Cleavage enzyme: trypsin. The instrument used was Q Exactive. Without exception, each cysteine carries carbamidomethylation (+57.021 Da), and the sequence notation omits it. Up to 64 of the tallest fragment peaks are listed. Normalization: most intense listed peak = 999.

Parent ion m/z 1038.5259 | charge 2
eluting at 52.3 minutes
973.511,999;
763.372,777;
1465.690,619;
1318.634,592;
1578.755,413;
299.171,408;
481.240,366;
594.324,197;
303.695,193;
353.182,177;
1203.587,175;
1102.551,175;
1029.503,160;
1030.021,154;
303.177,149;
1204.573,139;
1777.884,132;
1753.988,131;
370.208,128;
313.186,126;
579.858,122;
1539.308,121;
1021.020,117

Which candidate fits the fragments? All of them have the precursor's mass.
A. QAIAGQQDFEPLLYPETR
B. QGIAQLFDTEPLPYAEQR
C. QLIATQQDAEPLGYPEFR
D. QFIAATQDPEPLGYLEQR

B, sequence QGIAQLFDTEPLPYAEQR.

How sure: 0.99
Marked peaks:
b(3): 299.17
y(2): 303.18
int. IAQ: 313.19
b(4)-NH3: 353.18
b(4): 370.21
b(5)-NH3: 481.24
b(6)-NH3: 594.32
y(6): 763.37
y(8): 973.51
y(9): 1102.55
y(10): 1203.59
y(11): 1318.63
y(12): 1465.69
y(15): 1777.88